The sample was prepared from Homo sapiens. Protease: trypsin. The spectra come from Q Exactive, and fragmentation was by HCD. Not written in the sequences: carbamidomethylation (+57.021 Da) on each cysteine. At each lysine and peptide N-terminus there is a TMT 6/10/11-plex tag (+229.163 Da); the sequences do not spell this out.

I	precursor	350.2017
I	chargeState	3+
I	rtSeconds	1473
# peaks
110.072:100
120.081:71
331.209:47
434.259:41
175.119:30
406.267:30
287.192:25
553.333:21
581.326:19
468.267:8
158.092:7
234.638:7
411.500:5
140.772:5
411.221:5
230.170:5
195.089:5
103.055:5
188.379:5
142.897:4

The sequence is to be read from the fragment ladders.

Neutral mass 1047.583 Da (precursor m/z 350.2017, 3+).

y ladder (C-terminus first), start = water + proton (19.018):
y1 175.119: +156.101 = R
y(n) 331.209: +156.090 = a gap that fits R, or G + V (order open)
y(n) 468.267: +137.058 = H
Last y -> MH+ (whole peptide): 580.32 = a stretch that the mass alone does not identify

b series, reading in from the N-terminus, initial value a proton (1.007):
b1 287.192: +286.185 = G with the terminal +229.16
b2 434.259: +147.067 = F
b3 581.326: +147.067 = F

Reading, N- to C-terminus: GFFH{156.090}R (unresolved stretches are given as masses).

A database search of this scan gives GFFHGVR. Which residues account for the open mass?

Gap 156.090 -> GV (156.090)
Its calculated mass is 1047.582 Da, and the precursor gives 1047.583.

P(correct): 98%
Interpreted peaks: imm(H) = 110.072; imm(F) = 120.081; y3+ = 331.209; b2+ = 434.259; y1+ = 175.119; a2+ = 406.267; b1+ = 287.192; a3+ = 553.333; b3+ = 581.326; y4+ = 468.267; y1-NH3+ = 158.092; y4++ = 234.638; cleaved tag = 230.170; HG internal = 195.089